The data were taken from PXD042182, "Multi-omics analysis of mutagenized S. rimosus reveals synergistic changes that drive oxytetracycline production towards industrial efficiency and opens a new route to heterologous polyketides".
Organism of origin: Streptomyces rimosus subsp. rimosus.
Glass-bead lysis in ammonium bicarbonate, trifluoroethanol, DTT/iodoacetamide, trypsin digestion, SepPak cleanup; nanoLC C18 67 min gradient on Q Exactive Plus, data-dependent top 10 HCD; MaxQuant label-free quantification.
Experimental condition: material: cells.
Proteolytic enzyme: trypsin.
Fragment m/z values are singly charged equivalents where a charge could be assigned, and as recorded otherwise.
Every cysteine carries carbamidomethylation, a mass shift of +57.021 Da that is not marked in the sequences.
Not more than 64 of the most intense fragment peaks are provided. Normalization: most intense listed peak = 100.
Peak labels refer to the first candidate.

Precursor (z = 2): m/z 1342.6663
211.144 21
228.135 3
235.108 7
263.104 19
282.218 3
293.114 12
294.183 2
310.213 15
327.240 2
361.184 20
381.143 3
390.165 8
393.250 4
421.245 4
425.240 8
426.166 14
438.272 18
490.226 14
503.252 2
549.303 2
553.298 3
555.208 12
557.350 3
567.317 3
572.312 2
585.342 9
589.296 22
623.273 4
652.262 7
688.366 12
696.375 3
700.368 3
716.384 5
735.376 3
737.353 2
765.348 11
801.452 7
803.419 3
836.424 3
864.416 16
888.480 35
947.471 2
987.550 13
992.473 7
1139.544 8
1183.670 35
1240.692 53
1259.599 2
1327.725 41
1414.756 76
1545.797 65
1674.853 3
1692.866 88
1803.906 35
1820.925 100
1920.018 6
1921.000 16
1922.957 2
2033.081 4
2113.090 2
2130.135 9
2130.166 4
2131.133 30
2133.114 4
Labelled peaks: {"y3+": 361.184, "y4+": 490.226, "y5+": 589.296, "y6+": 688.366, "y7+": 801.452, "y8+": 888.480, "y9+": 987.550, "y11+": 1183.670, "y12+": 1240.692, "y13+": 1327.725, "y14+": 1414.756, "y15+": 1545.797, "y16+": 1692.866, "y17+": 1820.925, "y19+": 2033.081, "y20+": 2130.135, "b2+": 263.104, "b3+": 426.166, "b4+": 555.208, "b5+": 652.262, "b6+": 765.348, "b7+": 864.416, "b8+": 992.473, "b9+": 1139.544, "y16-H2O+": 1674.853, "y17-NH3+": 1803.906, "y20-NH3+": 2113.090, "a2+": 235.108, "a6+": 737.353, "a7+": 836.424, "int. PL": 211.144, "int. VQ": 228.135, "int. YE": 293.114, "int. PLV": 310.213, "int. YEP": 390.165, "int. PLVQ": 438.272, "int. YEPL": 503.252, "int. PLVQF": 585.342, "int. PLVQFM": 716.384}
Best hit: DFYEPLVQFMSSGPVVSLVVEGER (secure)
Calculated monoisotopic mass: 2683.3204 Da; Error: -0.9 ppm; Explained intensity: 87%; Backbone bonds with an ion: 19 of 23; From protein: Nucleoside diphosphate kinase (ndkA, A0ABY3Z679); Location: 58-81; Species: Streptomyces rimosus; Precursor neutral mass: 2683.318 Da; Order not shown by the fragments: D1-F2, P14-V15, G22-R24